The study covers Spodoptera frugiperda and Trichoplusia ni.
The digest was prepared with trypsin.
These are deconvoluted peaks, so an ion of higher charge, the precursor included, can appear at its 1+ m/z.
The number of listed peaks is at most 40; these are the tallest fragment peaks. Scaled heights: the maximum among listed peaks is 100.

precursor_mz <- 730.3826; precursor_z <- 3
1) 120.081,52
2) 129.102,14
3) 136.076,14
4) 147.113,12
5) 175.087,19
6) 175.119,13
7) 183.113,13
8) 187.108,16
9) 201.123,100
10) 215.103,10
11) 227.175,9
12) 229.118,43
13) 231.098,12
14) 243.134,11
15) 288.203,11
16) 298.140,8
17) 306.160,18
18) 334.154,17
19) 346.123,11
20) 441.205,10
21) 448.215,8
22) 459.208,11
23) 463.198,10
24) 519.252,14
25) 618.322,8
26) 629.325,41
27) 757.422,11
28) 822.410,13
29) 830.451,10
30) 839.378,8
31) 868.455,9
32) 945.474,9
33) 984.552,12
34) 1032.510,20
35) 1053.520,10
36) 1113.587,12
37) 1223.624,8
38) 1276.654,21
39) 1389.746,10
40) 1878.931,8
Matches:
#1 DLLDTELLYEVQKPAQGEK - 0.90
Modified residues: none | Elemental formula: C97H157N23O34 | Precursor mass error: -0.2 ppm | Share of listed intensity explained: 55% | Backbone bonds with an ion: 8 of 18 | Neutral mass: 2188.126 Da | Residues whose order the peaks leave open: D1-L2, L3-L7, V11-Q12, P14-E18
Assigned peaks:
m/z 147.11: y1
m/z 629.33: y6
m/z 757.42: y7
m/z 984.55: y9
m/z 1113.59: y10
m/z 1276.65: y11
m/z 1389.75: y12
m/z 229.12: b2
m/z 129.10: y1-H2O
m/z 306.16: y6-H2O++
m/z 868.46: y8-NH3
m/z 201.12: a2
m/z 227.18: internal LL
m/z 231.10: internal TE
m/z 243.13: internal EL
m/z 346.12: internal DTE
m/z 459.21: internal LDTE
m/z 136.08: imm Y